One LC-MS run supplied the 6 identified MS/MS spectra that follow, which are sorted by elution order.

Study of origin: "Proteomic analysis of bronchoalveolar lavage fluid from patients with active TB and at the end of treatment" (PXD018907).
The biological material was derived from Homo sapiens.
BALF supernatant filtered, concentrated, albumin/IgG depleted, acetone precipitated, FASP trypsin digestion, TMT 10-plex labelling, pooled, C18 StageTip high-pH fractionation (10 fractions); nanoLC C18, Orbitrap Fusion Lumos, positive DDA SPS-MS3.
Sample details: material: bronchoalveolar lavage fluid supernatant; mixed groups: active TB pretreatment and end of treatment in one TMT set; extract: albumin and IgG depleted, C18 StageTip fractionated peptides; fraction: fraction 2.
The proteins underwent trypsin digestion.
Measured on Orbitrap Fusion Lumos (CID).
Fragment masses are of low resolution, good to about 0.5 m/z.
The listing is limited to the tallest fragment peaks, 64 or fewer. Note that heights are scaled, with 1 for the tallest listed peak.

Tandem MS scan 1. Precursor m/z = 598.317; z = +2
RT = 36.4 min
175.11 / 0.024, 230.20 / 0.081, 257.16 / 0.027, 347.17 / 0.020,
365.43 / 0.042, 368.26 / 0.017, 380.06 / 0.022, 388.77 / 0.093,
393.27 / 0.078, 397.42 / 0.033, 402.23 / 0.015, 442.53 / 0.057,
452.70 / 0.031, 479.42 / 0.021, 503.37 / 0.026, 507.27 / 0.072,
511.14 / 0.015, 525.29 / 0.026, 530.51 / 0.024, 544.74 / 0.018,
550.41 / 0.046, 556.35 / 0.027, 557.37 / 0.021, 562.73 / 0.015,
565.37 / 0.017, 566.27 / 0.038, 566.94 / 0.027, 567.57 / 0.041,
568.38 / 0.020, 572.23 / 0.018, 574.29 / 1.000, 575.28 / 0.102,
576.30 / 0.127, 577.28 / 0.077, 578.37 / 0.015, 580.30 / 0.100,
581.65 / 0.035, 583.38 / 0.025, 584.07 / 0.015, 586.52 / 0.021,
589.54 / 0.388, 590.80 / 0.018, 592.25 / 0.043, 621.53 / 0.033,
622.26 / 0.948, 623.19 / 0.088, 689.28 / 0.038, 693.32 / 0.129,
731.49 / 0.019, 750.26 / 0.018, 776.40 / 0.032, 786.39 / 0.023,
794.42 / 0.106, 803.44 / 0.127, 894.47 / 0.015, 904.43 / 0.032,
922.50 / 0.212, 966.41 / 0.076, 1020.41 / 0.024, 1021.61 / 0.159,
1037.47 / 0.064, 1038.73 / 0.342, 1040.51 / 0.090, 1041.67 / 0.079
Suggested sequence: [TMT6plex]-YNDATQVR (confident)
Molecular formula: C48[13C]4H83N14[15N]O17
Precursor neutral mass: 1194.619 Da
Labelled peaks:
175.11 / 0.024 y1, 230.20 / 0.081 unknown, 257.16 / 0.027 y2-NH3, 347.17 / 0.020 unknown,
365.43 / 0.042 unknown, 368.26 / 0.017 unknown, 380.06 / 0.022 unknown, 388.77 / 0.093 unknown,
393.27 / 0.078 b1, 397.42 / 0.033 unknown, 402.23 / 0.015 y3, 442.53 / 0.057 unknown,
452.70 / 0.031 unknown, 479.42 / 0.021 a2, 503.37 / 0.026 y4, 507.27 / 0.072 b2,
511.14 / 0.015 unknown, 525.29 / 0.026 unknown, 530.51 / 0.024 unknown, 544.74 / 0.018 unknown,
550.41 / 0.046 unknown, 556.35 / 0.027 y5-H2O, 557.37 / 0.021 unknown, 562.73 / 0.015 unknown,
565.37 / 0.017 unknown, 566.27 / 0.038 unknown, 566.94 / 0.027 unknown, 567.57 / 0.041 unknown,
568.38 / 0.020 unknown, 572.23 / 0.018 unknown, 574.29 / 1.000 y5, 575.28 / 0.102 y5 13C,
576.30 / 0.127 unknown, 577.28 / 0.077 unknown, 578.37 / 0.015 unknown, 580.30 / 0.100 unknown,
581.65 / 0.035 unknown, 583.38 / 0.025 unknown, 584.07 / 0.015 unknown, 586.52 / 0.021 unknown,
589.54 / 0.388 prec-H2O(2+), 590.80 / 0.018 unknown, 592.25 / 0.043 unknown, 621.53 / 0.033 unknown,
622.26 / 0.948 b3, 623.19 / 0.088 b3 13C, 689.28 / 0.038 unknown, 693.32 / 0.129 b4,
731.49 / 0.019 unknown, 750.26 / 0.018 unknown, 776.40 / 0.032 b5-H2O, 786.39 / 0.023 y7-NH3,
794.42 / 0.106 b5, 803.44 / 0.127 y7, 894.47 / 0.015 unknown, 904.43 / 0.032 b6-H2O,
922.50 / 0.212 b6, 966.41 / 0.076 unknown, 1020.41 / 0.024 unknown, 1021.61 / 0.159 b7,
1037.47 / 0.064 unknown, 1038.73 / 0.342 unknown, 1040.51 / 0.090 unknown, 1041.67 / 0.079 unknown

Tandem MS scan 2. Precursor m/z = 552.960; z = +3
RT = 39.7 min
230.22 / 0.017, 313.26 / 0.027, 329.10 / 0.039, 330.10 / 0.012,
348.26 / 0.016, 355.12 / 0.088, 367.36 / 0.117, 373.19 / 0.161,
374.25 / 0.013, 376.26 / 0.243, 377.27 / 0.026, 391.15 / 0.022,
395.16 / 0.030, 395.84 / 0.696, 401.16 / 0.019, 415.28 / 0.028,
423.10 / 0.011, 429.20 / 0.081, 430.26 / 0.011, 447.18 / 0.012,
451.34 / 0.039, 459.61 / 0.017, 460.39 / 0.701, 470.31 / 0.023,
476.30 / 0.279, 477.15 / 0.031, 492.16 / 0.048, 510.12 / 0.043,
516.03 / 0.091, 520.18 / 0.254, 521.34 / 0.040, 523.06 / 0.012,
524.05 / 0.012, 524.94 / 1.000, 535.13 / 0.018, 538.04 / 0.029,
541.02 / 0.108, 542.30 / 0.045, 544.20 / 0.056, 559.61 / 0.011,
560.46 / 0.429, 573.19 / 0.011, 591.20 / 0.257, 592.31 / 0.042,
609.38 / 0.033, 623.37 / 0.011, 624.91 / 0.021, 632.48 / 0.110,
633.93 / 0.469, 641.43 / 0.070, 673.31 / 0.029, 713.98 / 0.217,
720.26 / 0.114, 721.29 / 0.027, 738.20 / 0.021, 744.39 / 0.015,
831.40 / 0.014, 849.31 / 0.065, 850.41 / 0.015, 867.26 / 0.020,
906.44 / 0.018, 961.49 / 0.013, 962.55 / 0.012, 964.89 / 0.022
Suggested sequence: ETC[Carbamidomethyl]FAEEGK[TMT6plex]K[TMT6plex] (confident)
Molecular formula: C66[13C]8H119N15[15N]2O23S
Organism: Homo sapiens
Precursor neutral mass: 1655.858 Da
Labelled peaks:
230.22 / 0.017 unknown, 313.26 / 0.027 unknown, 329.10 / 0.039 unknown, 330.10 / 0.012 unknown,
348.26 / 0.016 unknown, 355.12 / 0.088 unknown, 367.36 / 0.117 y2(2+), 373.19 / 0.161 b3-H2O,
374.25 / 0.013 b3-H2O 13C, 376.26 / 0.243 y1, 377.27 / 0.026 y1 13C, 391.15 / 0.022 b3,
395.16 / 0.030 unknown, 395.84 / 0.696 y3(2+), 401.16 / 0.019 unknown, 415.28 / 0.028 unknown,
423.10 / 0.011 unknown, 429.20 / 0.081 unknown, 430.26 / 0.011 unknown, 447.18 / 0.012 unknown,
451.34 / 0.039 unknown, 459.61 / 0.017 unknown, 460.39 / 0.701 y4(2+), 470.31 / 0.023 unknown,
476.30 / 0.279 y8(3+), 477.15 / 0.031 unknown, 492.16 / 0.048 unknown, 510.12 / 0.043 unknown,
516.03 / 0.091 y5-H2O(2+), 520.18 / 0.254 b4-H2O, 521.34 / 0.040 b4-H2O 13C, 523.06 / 0.012 unknown,
524.05 / 0.012 unknown, 524.94 / 1.000 y5(2+), 535.13 / 0.018 unknown, 538.04 / 0.029 b4,
541.02 / 0.108 unknown, 542.30 / 0.045 unknown, 544.20 / 0.056 unknown, 559.61 / 0.011 unknown,
560.46 / 0.429 y6(2+), 573.19 / 0.011 unknown, 591.20 / 0.257 b5-H2O, 592.31 / 0.042 b5-H2O 13C,
609.38 / 0.033 b5, 623.37 / 0.011 unknown, 624.91 / 0.021 unknown, 632.48 / 0.110 b9-H2O(2+),
633.93 / 0.469 y7(2+), 641.43 / 0.070 b9(2+), 673.31 / 0.029 unknown, 713.98 / 0.217 y8(2+),
720.26 / 0.114 b6-H2O, 721.29 / 0.027 b6-H2O 13C, 738.20 / 0.021 b6, 744.39 / 0.015 unknown,
831.40 / 0.014 unknown, 849.31 / 0.065 b7-H2O, 850.41 / 0.015 b7-H2O 13C, 867.26 / 0.020 b7,
906.44 / 0.018 unknown, 961.49 / 0.013 unknown, 962.55 / 0.012 unknown, 964.89 / 0.022 unknown

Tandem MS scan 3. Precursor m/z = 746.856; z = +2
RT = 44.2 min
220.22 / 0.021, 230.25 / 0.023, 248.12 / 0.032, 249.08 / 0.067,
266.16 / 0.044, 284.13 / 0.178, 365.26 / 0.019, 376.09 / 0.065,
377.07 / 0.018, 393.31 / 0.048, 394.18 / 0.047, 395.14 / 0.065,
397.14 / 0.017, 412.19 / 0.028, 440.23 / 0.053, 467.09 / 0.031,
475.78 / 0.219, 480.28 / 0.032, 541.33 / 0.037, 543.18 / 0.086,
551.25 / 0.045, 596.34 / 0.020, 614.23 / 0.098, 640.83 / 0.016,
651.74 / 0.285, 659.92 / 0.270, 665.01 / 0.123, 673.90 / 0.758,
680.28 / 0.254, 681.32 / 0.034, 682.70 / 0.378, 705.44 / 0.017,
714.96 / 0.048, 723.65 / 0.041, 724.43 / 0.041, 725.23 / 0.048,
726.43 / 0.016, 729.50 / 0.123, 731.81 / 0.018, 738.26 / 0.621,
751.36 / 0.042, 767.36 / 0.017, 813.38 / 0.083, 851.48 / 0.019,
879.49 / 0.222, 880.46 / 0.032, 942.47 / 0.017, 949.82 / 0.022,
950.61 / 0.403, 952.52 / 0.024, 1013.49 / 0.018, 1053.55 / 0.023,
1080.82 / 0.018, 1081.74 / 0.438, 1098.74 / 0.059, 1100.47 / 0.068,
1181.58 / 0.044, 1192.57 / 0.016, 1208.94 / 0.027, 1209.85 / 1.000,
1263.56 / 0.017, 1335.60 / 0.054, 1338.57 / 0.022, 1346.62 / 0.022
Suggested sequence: [TMT6plex]-YSAEAQAMQHQ (confident)
Molecular formula: C60[13C]4H98N17[15N]O21S
Organism: Homo sapiens
Precursor neutral mass: 1491.697 Da
Labelled peaks:
220.22 / 0.021 unknown, 230.25 / 0.023 unknown, 248.12 / 0.032 unknown, 249.08 / 0.067 unknown,
266.16 / 0.044 y2-H2O, 284.13 / 0.178 y2, 365.26 / 0.019 a1, 376.09 / 0.065 unknown,
377.07 / 0.018 unknown, 393.31 / 0.048 b1, 394.18 / 0.047 unknown, 395.14 / 0.065 y3-NH3,
397.14 / 0.017 unknown, 412.19 / 0.028 y3, 440.23 / 0.053 unknown, 467.09 / 0.031 unknown,
475.78 / 0.219 unknown, 480.28 / 0.032 b2, 541.33 / 0.037 unknown, 543.18 / 0.086 y4,
551.25 / 0.045 b3, 596.34 / 0.020 y5-H2O, 614.23 / 0.098 y5, 640.83 / 0.016 unknown,
651.74 / 0.285 unknown, 659.92 / 0.270 unknown, 665.01 / 0.123 b10-H2O(2+), 673.90 / 0.758 b10(2+),
680.28 / 0.254 b4, 681.32 / 0.034 b4 13C, 682.70 / 0.378 unknown, 705.44 / 0.017 unknown,
714.96 / 0.048 unknown, 723.65 / 0.041 unknown, 724.43 / 0.041 unknown, 725.23 / 0.048 y6-NH3,
726.43 / 0.016 unknown, 729.50 / 0.123 unknown, 731.81 / 0.018 unknown, 738.26 / 0.621 prec-H2O(2+),
751.36 / 0.042 b5, 767.36 / 0.017 unknown, 813.38 / 0.083 y7, 851.48 / 0.019 unknown,
879.49 / 0.222 b6, 880.46 / 0.032 b6 13C, 942.47 / 0.017 unknown, 949.82 / 0.022 unknown,
950.61 / 0.403 b7, 952.52 / 0.024 unknown, 1013.49 / 0.018 unknown, 1053.55 / 0.023 a8,
1080.82 / 0.018 unknown, 1081.74 / 0.438 unknown, 1098.74 / 0.059 unknown, 1100.47 / 0.068 y10,
1181.58 / 0.044 a9, 1192.57 / 0.016 b9-NH3, 1208.94 / 0.027 unknown, 1209.85 / 1.000 unknown,
1263.56 / 0.017 unknown, 1335.60 / 0.054 unknown, 1338.57 / 0.022 unknown, 1346.62 / 0.022 b10

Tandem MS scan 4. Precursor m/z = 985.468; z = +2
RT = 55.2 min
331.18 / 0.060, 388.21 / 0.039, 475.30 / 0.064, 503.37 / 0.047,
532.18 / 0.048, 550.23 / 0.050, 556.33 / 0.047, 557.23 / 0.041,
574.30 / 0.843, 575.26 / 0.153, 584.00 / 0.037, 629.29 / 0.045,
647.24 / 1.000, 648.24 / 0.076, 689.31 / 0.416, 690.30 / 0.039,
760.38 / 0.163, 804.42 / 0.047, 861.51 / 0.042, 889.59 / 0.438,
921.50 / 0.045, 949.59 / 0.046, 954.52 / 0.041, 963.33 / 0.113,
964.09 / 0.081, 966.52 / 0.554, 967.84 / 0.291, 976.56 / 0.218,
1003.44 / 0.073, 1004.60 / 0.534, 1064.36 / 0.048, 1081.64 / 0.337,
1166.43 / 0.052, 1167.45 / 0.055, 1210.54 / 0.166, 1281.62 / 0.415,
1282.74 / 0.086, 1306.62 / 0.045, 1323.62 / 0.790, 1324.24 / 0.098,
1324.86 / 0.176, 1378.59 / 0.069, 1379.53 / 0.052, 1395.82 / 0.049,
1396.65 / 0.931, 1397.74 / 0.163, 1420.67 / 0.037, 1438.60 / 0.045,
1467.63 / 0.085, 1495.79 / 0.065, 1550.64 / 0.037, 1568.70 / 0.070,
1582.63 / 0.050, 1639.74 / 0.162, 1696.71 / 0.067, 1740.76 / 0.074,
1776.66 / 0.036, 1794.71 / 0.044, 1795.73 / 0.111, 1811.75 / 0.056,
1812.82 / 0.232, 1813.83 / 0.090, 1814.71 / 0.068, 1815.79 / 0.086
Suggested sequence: [TMT6plex]-TGSGDIENYN[Deamidated]DATQVR (probable); alternatively [TMT6plex]-TGSGDIEN[Deamidated]YNDATQVR (unlikely)
Same sequence; the site is what is uncertain.
Molecular formula: C78[13C]4H129N22[15N]O33
Precursor neutral mass: 1968.921 Da
Labelled peaks for the first candidate:
331.18 / 0.060 b1, 388.21 / 0.039 b2, 475.30 / 0.064 b3, 503.37 / 0.047 y4,
532.18 / 0.048 unknown, 550.23 / 0.050 unknown, 556.33 / 0.047 y5-H2O, 557.23 / 0.041 unknown,
574.30 / 0.843 y5, 575.26 / 0.153 y5 13C, 584.00 / 0.037 unknown, 629.29 / 0.045 b5-H2O,
647.24 / 1.000 b5, 648.24 / 0.076 b5 13C, 689.31 / 0.416 y6, 690.30 / 0.039 y6 13C,
760.38 / 0.163 b6, 804.42 / 0.047 y7, 861.51 / 0.042 a7, 889.59 / 0.438 b7,
921.50 / 0.045 unknown, 949.59 / 0.046 y8-H2O, 954.52 / 0.041 unknown, 963.33 / 0.113 unknown,
964.09 / 0.081 unknown, 966.52 / 0.554 unknown, 967.84 / 0.291 unknown, 976.56 / 0.218 prec-H2O(2+),
1003.44 / 0.073 b8, 1004.60 / 0.534 unknown, 1064.36 / 0.048 unknown, 1081.64 / 0.337 y9,
1166.43 / 0.052 b9, 1167.45 / 0.055 unknown, 1210.54 / 0.166 y10, 1281.62 / 0.415 b10,
1282.74 / 0.086 b10 13C, 1306.62 / 0.045 y11-NH3, 1323.62 / 0.790 y11, 1324.24 / 0.098 unknown,
1324.86 / 0.176 unknown, 1378.59 / 0.069 b11-H2O, 1379.53 / 0.052 unknown, 1395.82 / 0.049 unknown,
1396.65 / 0.931 b11, 1397.74 / 0.163 b11 13C, 1420.67 / 0.037 y12-H2O, 1438.60 / 0.045 y12,
1467.63 / 0.085 b12, 1495.79 / 0.065 y13, 1550.64 / 0.037 b13-H2O, 1568.70 / 0.070 b13,
1582.63 / 0.050 y14, 1639.74 / 0.162 y15, 1696.71 / 0.067 b14, 1740.76 / 0.074 unknown,
1776.66 / 0.036 unknown, 1794.71 / 0.044 unknown, 1795.73 / 0.111 b15, 1811.75 / 0.056 unknown,
1812.82 / 0.232 unknown, 1813.83 / 0.090 unknown, 1814.71 / 0.068 unknown, 1815.79 / 0.086 unknown

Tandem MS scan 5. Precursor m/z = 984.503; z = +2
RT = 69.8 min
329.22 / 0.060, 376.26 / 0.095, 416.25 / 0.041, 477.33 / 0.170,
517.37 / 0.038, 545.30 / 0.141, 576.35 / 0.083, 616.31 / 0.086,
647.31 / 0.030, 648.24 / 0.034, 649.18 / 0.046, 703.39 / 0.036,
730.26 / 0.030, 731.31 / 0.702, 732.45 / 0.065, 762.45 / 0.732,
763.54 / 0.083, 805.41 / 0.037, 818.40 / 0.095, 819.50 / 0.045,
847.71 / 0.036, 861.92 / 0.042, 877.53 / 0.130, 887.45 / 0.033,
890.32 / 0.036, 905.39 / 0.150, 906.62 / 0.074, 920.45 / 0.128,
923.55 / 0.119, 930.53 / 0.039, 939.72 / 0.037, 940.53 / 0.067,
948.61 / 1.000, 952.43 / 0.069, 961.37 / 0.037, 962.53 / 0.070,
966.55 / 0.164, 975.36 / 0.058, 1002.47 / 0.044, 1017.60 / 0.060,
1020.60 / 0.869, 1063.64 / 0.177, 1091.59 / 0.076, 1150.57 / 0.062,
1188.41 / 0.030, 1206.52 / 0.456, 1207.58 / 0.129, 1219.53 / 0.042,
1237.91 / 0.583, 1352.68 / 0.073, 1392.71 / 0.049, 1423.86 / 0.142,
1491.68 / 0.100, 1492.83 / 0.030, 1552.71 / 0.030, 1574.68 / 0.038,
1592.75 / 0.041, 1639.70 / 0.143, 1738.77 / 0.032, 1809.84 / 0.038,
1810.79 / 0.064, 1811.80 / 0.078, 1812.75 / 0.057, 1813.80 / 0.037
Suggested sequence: [TMT6plex]-VSEADSSN[Deamidated]ADWVTK[TMT6plex] (confident)
Molecular formula: C79[13C]8H136N18[15N]2O31
Organism: Homo sapiens
Precursor neutral mass: 1966.991 Da
Labelled peaks:
329.22 / 0.060 b1, 376.26 / 0.095 y1, 416.25 / 0.041 b2, 477.33 / 0.170 y2,
517.37 / 0.038 a3, 545.30 / 0.141 b3, 576.35 / 0.083 y3, 616.31 / 0.086 b4,
647.31 / 0.030 unknown, 648.24 / 0.034 unknown, 649.18 / 0.046 unknown, 703.39 / 0.036 a5,
730.26 / 0.030 unknown, 731.31 / 0.702 b5, 732.45 / 0.065 b5 13C, 762.45 / 0.732 y4,
763.54 / 0.083 y4 13C, 805.41 / 0.037 unknown, 818.40 / 0.095 b6, 819.50 / 0.045 b6 13C,
847.71 / 0.036 unknown, 861.92 / 0.042 unknown, 877.53 / 0.130 y5, 887.45 / 0.033 b7-H2O,
890.32 / 0.036 unknown, 905.39 / 0.150 b7, 906.62 / 0.074 unknown, 920.45 / 0.128 unknown,
923.55 / 0.119 unknown, 930.53 / 0.039 y6-H2O, 939.72 / 0.037 unknown, 940.53 / 0.067 unknown,
948.61 / 1.000 y6, 952.43 / 0.069 unknown, 961.37 / 0.037 unknown, 962.53 / 0.070 unknown,
966.55 / 0.164 unknown, 975.36 / 0.058 unknown, 1002.47 / 0.044 b8-H2O, 1017.60 / 0.060 unknown,
1020.60 / 0.869 b8, 1063.64 / 0.177 y7, 1091.59 / 0.076 b9, 1150.57 / 0.062 y8,
1188.41 / 0.030 unknown, 1206.52 / 0.456 b10, 1207.58 / 0.129 b10 13C, 1219.53 / 0.042 y9-H2O,
1237.91 / 0.583 unknown, 1352.68 / 0.073 y10, 1392.71 / 0.049 b11, 1423.86 / 0.142 y11,
1491.68 / 0.100 b12, 1492.83 / 0.030 b12 13C, 1552.71 / 0.030 y12, 1574.68 / 0.038 b13-H2O,
1592.75 / 0.041 b13, 1639.70 / 0.143 y13, 1738.77 / 0.032 unknown, 1809.84 / 0.038 unknown,
1810.79 / 0.064 unknown, 1811.80 / 0.078 unknown, 1812.75 / 0.057 unknown, 1813.80 / 0.037 unknown

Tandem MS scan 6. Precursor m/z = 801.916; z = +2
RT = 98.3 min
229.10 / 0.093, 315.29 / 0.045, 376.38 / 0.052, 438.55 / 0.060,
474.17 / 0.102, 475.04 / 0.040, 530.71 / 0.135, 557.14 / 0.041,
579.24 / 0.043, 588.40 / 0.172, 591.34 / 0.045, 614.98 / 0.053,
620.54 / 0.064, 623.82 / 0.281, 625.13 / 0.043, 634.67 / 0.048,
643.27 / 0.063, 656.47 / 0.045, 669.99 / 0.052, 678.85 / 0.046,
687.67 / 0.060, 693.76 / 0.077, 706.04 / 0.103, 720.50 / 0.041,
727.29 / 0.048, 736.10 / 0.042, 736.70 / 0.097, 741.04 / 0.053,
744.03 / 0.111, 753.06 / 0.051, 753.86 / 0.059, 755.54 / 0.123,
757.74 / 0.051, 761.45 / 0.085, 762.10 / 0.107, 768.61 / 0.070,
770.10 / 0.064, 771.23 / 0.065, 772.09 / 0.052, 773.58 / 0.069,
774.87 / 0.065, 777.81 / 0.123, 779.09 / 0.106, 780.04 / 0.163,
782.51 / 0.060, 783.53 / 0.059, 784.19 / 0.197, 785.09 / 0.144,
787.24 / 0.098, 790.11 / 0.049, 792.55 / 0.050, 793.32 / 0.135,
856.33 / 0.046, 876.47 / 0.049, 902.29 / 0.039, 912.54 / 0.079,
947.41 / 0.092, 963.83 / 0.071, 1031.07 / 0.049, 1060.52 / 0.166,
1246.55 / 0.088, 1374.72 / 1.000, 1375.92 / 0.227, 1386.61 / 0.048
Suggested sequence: [TMT6plex]-DM[Oxidation]VGLDALDAQPL (confident)
Molecular formula: C66[13C]4H116N15[15N]O24S
Organism: Homo sapiens
Precursor neutral mass: 1601.817 Da
Labelled peaks:
229.10 / 0.093 y2, 315.29 / 0.045 unknown, 376.38 / 0.052 unknown, 438.55 / 0.060 unknown,
474.17 / 0.102 b2-H2O, 475.04 / 0.040 b2-H2O 13C, 530.71 / 0.135 unknown, 557.14 / 0.041 unknown,
579.24 / 0.043 unknown, 588.40 / 0.172 unknown, 591.34 / 0.045 b3, 614.98 / 0.053 unknown,
620.54 / 0.064 unknown, 623.82 / 0.281 unknown, 625.13 / 0.043 unknown, 634.67 / 0.048 unknown,
643.27 / 0.063 unknown, 656.47 / 0.045 y6, 669.99 / 0.052 unknown, 678.85 / 0.046 unknown,
687.67 / 0.060 unknown, 693.76 / 0.077 unknown, 706.04 / 0.103 unknown, 720.50 / 0.041 unknown,
727.29 / 0.048 y7, 736.10 / 0.042 unknown, 736.70 / 0.097 unknown, 741.04 / 0.053 unknown,
744.03 / 0.111 unknown, 753.06 / 0.051 unknown, 753.86 / 0.059 unknown, 755.54 / 0.123 unknown,
757.74 / 0.051 unknown, 761.45 / 0.085 b5, 762.10 / 0.107 unknown, 768.61 / 0.070 unknown,
770.10 / 0.064 unknown, 771.23 / 0.065 unknown, 772.09 / 0.052 unknown, 773.58 / 0.069 unknown,
774.87 / 0.065 unknown, 777.81 / 0.123 unknown, 779.09 / 0.106 unknown, 780.04 / 0.163 unknown,
782.51 / 0.060 unknown, 783.53 / 0.059 unknown, 784.19 / 0.197 unknown, 785.09 / 0.144 unknown,
787.24 / 0.098 unknown, 790.11 / 0.049 unknown, 792.55 / 0.050 unknown, 793.32 / 0.135 unknown,
856.33 / 0.046 unknown, 876.47 / 0.049 b6, 902.29 / 0.039 unknown, 912.54 / 0.079 unknown,
947.41 / 0.092 b7, 963.83 / 0.071 unknown, 1031.07 / 0.049 unknown, 1060.52 / 0.166 b8,
1246.55 / 0.088 b10, 1374.72 / 1.000 b11, 1375.92 / 0.227 b11 13C, 1386.61 / 0.048 unknown